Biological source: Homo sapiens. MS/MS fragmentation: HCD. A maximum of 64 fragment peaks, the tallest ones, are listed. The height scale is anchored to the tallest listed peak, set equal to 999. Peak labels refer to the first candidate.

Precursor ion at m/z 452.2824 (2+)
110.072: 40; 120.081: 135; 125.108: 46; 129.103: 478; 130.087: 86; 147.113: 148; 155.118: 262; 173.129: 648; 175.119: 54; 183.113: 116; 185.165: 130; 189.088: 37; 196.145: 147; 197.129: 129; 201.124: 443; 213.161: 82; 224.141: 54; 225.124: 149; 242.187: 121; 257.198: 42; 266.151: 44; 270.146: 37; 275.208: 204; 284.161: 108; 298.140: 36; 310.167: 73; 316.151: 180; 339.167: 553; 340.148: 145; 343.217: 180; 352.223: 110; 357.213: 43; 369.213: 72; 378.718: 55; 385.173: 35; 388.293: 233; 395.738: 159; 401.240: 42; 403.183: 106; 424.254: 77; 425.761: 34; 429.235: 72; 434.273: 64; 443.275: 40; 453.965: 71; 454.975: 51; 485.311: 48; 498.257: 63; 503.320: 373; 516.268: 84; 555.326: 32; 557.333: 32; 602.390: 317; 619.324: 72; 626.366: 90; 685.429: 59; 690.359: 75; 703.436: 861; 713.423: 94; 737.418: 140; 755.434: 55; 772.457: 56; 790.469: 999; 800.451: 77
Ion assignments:
- y1 +K, 147.113
- y2 +K, 275.208
- y3 +L, 388.293
- y4 +D, 503.320
- y5 +V, 602.390
- y6 +T, 703.436
- y6++, 352.223
- y7 +S, 790.469
- y7++, 395.738
- b2 +LS, 201.124
- b4 +TV, 401.240
- b5 +D, 516.268
- y1-H2O, 129.103
- y1-NH3, 130.087
- y2-H2O, 257.198
- y4-H2O, 485.311
- y6-H2O, 685.429
- y6-H2O++, 343.217
- y7-H2O, 772.457
- b2-H2O, 183.113
- b3-H2O, 284.161
- b5-H2O, 498.257
- a2, 173.129
- precursor-H2O++, 443.275
- int(ST), 189.088
- int(LK), 242.187
- int(TVD-H2O), 298.140
- int(TVD), 316.151
- int(DLK), 357.213
- int(STVD), 403.183
- int(TVDL), 429.235
Peptide call: LSTVDLKK
Probability correct: 0.99
Lower-ranked matches: -
Modifications: none | Theoretical neutral mass: 902.5437 Da | Precursor mass error: +7.3 ppm | Intensity explained: 67% | Residues the ladder does not order: none